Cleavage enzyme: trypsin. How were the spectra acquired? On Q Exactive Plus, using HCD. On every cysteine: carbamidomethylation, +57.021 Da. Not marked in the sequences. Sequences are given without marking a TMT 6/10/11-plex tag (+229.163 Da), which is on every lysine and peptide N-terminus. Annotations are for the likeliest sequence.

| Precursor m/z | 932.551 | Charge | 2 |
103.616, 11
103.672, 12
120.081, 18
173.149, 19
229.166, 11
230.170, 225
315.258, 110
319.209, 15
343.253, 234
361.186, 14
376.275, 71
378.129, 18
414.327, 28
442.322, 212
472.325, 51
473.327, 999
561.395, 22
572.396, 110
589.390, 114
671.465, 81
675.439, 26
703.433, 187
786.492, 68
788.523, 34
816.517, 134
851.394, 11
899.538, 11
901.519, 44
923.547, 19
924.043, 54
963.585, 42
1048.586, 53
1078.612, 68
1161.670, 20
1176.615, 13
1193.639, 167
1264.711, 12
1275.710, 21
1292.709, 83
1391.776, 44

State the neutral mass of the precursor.
It comes to 1863.087 Da, via (m/z − 1.00728) × 2.

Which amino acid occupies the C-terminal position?
K, that is, lysine.

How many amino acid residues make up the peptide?
Length: 12 residues.

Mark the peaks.
- y1 +K, 376.275
- y2 +P, 473.327
- y3 +V, 572.396
- y4 +V, 671.465
- y5 +D, 786.492
- y6 +D, 901.519
- y7 +F, 1048.586
- y8 +L, 1161.670
- y9 +N, 1275.710
- b1 +I, 343.253
- b2 +V, 442.322
- b3 +F, 589.390
- b4 +N, 703.433
- b5 +L, 816.517
- b6 +F, 963.585
- b7 +D, 1078.612
- b8 +D, 1193.639
- b9 +V, 1292.709
- b10 +V, 1391.776
- b8-NH3, 1176.615
- a1, 315.258
- a2, 414.327
- a3, 561.395
- a4, 675.439
- a5, 788.523
- a9, 1264.711
- precursor-H2O++, 923.547
- precursor-NH3++, 924.043
- int(VFN), 361.186
- int(FDD), 378.129
- F immonium, 120.081
- tag ion, 230.170

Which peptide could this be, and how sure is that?
IVFNLFDDVVPK, 0.99

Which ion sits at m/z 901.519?
m/z 901.519 is assigned as y6, that is, the last 6 residues (DDVVPK), charge 1+.

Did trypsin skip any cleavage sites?
It has none.

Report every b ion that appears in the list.
b1, b2, b3, b4, b5, b6, b7, b8, b9 and b10.

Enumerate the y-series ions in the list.
y1, y2, y3, y4, y5, y6, y7, y8 and y9.